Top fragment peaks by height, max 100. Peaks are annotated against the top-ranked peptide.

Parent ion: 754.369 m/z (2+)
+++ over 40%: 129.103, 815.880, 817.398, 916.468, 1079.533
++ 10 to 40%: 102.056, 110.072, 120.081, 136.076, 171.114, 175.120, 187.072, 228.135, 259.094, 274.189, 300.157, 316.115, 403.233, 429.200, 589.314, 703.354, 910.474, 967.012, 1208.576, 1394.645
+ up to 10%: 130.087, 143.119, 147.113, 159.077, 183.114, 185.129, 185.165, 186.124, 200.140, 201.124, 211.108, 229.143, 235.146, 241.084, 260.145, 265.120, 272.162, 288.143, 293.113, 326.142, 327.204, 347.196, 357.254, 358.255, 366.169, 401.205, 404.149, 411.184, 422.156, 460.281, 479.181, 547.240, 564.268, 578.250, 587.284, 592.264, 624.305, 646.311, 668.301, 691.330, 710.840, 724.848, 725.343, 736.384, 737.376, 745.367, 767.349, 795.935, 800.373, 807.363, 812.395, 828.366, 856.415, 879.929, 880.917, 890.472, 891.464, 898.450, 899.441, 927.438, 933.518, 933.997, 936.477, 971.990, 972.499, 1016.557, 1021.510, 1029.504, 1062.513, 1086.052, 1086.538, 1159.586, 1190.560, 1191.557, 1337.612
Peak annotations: 102.056 E immonium | 136.076 Y immonium | 143.119 a2 | 159.077 int(GE-CO) | 171.114 b2 | 175.120 y1 | 187.072 int(GE) | 241.084 int(EE-H2O) | 259.094 int(EE) | 265.120 int(EY-CO) | 272.162 a3 | 274.189 y2 | 293.113 int(EY) | 300.157 b3 | 316.115 int(GEE) | 401.205 a4 | 403.233 y3 | 404.149 int(EEY-H2O) | 422.156 int(EEY) | 429.200 b4 | 479.181 int(GEEY) | 564.268 a5 | 589.314 y4 | 592.264 b5 | 691.330 b6 | 703.354 y5 | 745.367 precursor-H2O++ | 800.373 y6-NH3 | 817.398 y6 | 898.450 y7-H2O | 899.441 y7-NH3 | 916.468 y7 | 1062.513 y8-NH3 | 1079.533 y8 | 1190.560 y9-H2O | 1191.557 y9-NH3 | 1208.576 y9 | 1337.612 y10 | 1394.645 y11
Suggested sequence: LGEEYVNNWEVR 99%
Mods: none; Elemental formula: C67H98N18O22; Calculated mass: 1506.7103 Da; Matched intensity: 61%; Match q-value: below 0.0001; From protein: S-layer protein (TIGR01564 family) (MMP0569, Q6LZQ5); Protein positions: 349-360; Precursor neutral mass: 1506.723 Da; Stretches of unproven order: none
Likely co-fragmented peptide: LNVLNDGGKTKDIGMLELAEK, charge 3, m/z 753.41; its peaks: 147.113 y1 | 228.135 b2 | 327.204 b3 | 347.196 y3 | 460.281 y4 | 890.472 y8

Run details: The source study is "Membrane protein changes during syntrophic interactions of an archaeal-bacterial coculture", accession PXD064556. The study covers Nitratidesulfovibrio vulgaris str. Hildenborough and Methanococcus maripaludis S2. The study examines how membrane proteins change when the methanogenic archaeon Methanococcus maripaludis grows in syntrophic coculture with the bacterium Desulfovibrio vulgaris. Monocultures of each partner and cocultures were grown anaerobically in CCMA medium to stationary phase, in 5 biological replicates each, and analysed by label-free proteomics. Sample details: material: whole cells; medium: CCMA medium, anaerobic, 37 °C; time: stationary phase. Peptides were generated by digestion with trypsin. Instrument: Orbitrap Exploris 480 (fragmentation by HCD).